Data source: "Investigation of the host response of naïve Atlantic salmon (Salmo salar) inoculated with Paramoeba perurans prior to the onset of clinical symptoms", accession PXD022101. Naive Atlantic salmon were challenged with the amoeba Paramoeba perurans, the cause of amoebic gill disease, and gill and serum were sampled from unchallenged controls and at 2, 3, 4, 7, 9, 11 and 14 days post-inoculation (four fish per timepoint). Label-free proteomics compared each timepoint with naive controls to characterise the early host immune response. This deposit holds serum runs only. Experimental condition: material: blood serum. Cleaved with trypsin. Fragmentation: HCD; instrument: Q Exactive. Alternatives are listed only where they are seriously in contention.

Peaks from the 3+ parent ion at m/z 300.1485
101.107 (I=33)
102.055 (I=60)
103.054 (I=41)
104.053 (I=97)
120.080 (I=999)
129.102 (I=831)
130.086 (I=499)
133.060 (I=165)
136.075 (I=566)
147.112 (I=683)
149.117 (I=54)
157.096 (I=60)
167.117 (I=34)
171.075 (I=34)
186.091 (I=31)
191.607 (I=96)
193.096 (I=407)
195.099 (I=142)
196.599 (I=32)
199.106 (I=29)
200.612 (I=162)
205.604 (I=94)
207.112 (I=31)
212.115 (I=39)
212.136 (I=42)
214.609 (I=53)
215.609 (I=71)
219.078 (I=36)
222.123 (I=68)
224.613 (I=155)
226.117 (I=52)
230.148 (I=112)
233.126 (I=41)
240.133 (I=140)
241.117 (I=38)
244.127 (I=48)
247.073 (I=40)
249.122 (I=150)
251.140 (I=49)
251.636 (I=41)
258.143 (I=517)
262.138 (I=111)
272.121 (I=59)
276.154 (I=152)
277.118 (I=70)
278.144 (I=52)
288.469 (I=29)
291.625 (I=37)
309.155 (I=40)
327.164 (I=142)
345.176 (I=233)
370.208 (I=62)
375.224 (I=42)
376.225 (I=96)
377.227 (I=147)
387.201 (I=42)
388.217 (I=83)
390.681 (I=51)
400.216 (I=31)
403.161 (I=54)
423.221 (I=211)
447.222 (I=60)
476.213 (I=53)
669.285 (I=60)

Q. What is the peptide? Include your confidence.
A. TKDMFEK (99%)

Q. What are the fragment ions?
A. imm K = 101.107, imm E = 102.055, imm M = 104.053, imm F = 120.080, y1-H2O = 129.102, y1-NH3 = 130.086, y1 = 147.112, y3(2+) = 212.115, b2-H2O = 212.136, int. DM-CO = 219.078, b2 = 230.148, int. KD = 244.127, int. DM = 247.073, int. FE-CO = 249.122, y2-H2O = 258.143, y2 = 276.154, int. FE = 277.118, b3-H2O = 327.164, b3 = 345.176, y6-NH3(2+) = 390.681, y3 = 423.221, b4 = 476.213, y5 = 669.285

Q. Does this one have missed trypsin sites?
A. After K2; 1 in total.

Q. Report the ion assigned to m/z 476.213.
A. m/z 476.213: b4, the first 4 residues (TKDM), charge 1+.

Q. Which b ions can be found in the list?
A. b2, b3 and b4.